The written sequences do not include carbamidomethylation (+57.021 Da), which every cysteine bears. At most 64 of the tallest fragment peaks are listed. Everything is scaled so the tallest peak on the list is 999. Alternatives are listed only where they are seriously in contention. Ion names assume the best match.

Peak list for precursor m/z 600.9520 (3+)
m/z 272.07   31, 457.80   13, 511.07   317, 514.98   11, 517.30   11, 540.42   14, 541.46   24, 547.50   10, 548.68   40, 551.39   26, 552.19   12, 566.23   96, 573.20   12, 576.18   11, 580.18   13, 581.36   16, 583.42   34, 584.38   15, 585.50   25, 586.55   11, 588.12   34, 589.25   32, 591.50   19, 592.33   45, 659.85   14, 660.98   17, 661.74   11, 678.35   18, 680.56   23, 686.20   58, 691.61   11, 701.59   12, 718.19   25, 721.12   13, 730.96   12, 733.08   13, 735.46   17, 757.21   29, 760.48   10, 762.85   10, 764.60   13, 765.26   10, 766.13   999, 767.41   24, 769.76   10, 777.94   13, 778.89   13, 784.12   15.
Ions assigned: nothing assigned
Assignment: none found
Observed mass: 1799.834 Da

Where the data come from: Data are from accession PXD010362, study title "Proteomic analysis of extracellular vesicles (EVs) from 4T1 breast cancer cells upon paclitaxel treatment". In terms of species, the sample is from Mus musculus. Recorded for this sample: strain: 4T1; material: extracellular vesicles; treatment: paclitaxel; time: 72 h; medium: EV-depleted medium with 5% FBS. Spectrometer: LTQ Orbitrap Elite. Low-resolution MS/MS; allow 0.5 m/z on fragment masses.